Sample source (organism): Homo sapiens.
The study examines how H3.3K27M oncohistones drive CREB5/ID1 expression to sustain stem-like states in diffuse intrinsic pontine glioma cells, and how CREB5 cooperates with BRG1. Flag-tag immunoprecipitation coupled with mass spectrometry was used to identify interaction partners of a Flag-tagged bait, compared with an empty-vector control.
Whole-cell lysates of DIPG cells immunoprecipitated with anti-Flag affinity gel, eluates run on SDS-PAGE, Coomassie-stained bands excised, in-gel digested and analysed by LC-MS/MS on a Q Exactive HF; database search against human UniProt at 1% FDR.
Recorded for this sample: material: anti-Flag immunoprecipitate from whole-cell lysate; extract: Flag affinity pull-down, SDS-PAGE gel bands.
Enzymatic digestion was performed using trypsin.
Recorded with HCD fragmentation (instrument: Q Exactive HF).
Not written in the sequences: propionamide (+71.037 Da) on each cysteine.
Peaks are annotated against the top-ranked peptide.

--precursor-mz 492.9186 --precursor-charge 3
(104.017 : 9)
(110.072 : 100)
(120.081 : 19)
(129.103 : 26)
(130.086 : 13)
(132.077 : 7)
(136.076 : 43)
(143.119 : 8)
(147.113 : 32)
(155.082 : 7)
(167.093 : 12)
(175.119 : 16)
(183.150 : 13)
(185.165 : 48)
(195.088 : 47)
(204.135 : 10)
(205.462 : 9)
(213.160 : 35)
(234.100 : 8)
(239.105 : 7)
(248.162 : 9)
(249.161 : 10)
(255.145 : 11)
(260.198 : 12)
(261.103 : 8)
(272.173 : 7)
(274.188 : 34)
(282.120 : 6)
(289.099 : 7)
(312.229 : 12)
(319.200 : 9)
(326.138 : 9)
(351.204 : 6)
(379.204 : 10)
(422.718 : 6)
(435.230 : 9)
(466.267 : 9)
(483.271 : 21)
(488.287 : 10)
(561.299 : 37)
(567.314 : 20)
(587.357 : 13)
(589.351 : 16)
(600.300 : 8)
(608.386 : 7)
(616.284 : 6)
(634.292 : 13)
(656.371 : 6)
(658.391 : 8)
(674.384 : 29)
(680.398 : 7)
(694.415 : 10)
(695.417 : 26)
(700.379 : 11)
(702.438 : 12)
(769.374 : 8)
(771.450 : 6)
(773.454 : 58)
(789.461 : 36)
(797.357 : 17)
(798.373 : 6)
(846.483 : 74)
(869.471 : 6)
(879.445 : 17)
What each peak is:
y1 +K 147.113
y2 +T 248.162
y3 +A 319.200
y4 +F 466.267
y5 +T 567.314
y6 +L 680.398
b7 634.292
b8 +Y 797.357
y1-H2O 129.103
y1-NH3 130.086
b7-H2O 616.284
a2 155.082
imm. H 110.072
imm. F 120.081
imm. Y 136.076
Top candidate: (pyro)-EAVGHTGYLTFATK, 0.70